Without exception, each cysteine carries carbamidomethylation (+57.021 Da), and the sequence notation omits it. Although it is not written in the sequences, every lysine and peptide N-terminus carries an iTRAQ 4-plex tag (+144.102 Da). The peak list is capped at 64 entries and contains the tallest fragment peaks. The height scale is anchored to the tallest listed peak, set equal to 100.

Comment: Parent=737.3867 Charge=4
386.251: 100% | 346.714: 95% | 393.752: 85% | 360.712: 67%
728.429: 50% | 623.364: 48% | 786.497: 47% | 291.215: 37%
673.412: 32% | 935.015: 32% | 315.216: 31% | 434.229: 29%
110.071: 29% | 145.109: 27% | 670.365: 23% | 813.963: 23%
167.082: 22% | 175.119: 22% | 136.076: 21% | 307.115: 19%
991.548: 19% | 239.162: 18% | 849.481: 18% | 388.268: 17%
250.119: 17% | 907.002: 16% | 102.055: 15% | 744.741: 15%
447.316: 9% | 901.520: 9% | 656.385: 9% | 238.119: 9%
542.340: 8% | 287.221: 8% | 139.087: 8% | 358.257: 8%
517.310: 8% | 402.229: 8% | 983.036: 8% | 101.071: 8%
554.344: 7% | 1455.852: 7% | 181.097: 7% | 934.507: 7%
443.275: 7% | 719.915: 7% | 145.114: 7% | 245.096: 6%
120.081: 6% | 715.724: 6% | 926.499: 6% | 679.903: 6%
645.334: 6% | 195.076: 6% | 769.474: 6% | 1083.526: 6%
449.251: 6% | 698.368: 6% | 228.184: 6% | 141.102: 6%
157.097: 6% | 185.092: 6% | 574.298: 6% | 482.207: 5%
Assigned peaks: 291.215 y1+ +K | 447.316 y2+ +R | 673.412 y4+ +PE | 786.497 y5+ +I | 393.752 y5++ | 901.520 y6+ +D | 679.903 y9++ +NKA | 1455.852 y10+ +P | 728.429 y10++ | 813.963 y12++ +GN | 849.481 y13++ +A | 935.015 y15++ +GN | 991.548 y16++ +L | 315.216 b2+ +GI | 386.251 b3+ +A | 554.344 b5+ +PA | 656.385 y4-NH3+ | 769.474 y5-NH3+ | 719.915 y10-NH3++ | 926.499 y15-NH3++ | 983.036 y16-NH3++ | 623.364 b6-H3PO4+ | 287.221 a2+ | 358.257 a3+ | 245.096 int. PM(+15.99) | 670.365 int. PNKAD | 102.055 imm(E) | 145.109 tag ion
Best candidate: GIAPAS(+79.97)PM(+15.99)LGNAGNPNKADIPERK
Match confidence: near certain, 99%
PTMs: phosphorylation on S6 and oxidation on M8
Chemical formula: C115[13C]9H209N35[15N]3O40PS
Theoretical neutral mass: 2945.5160 Da
Precursor error: +0.6 ppm
Explained intensity: 56%
Cleavages seen: 14 of 23
Protein match: MAP/microtubule affinity-regulating kinase 3 (Mark3, Q03141)
Location: 464-487
Species: Mus musculus

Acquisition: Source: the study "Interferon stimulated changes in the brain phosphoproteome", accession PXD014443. Sampled organism(s): Mus musculus. Sample details: material: primary astrocytes; extract: singly phosphorylated peptides; fraction: 2. Proteins were digested with trypsin. Run on Q Exactive.